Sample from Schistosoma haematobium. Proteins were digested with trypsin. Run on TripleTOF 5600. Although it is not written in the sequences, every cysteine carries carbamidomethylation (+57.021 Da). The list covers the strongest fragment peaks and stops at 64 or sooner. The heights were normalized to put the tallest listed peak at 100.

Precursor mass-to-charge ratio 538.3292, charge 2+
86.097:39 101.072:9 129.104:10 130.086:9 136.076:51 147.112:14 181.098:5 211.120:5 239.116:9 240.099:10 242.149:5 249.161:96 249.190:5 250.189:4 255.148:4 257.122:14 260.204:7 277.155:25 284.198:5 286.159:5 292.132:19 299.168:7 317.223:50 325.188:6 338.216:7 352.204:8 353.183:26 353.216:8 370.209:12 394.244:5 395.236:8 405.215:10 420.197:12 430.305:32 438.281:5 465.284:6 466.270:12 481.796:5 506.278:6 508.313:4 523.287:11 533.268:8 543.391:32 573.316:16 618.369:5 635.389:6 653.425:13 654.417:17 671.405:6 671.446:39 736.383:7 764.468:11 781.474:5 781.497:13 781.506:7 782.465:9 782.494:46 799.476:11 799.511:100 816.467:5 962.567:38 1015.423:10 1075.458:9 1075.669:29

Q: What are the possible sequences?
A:
  LYQQLLGLK (0.99)

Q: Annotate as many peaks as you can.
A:
- 147.112: y1
- 317.223: y3
- 430.305: y4
- 543.391: y5
- 671.446: y6
- 799.511: y7
- 962.567: y8
- 481.796: y8++
- 277.155: b2
- 405.215: b3
- 533.268: b4
- 816.467: b7
- 129.104: y1-H2O
- 130.086: y1-NH3
- 654.417: y6-NH3
- 782.465: y7-NH3
- 249.161: a2
- 242.149: int(QL)
- 284.198: int(LLG)
- 292.132: int(YQ)
- 370.209: int(QQL)
- 86.097: imm(L/I)
- 101.072: imm(Q)
- 136.076: imm(Y)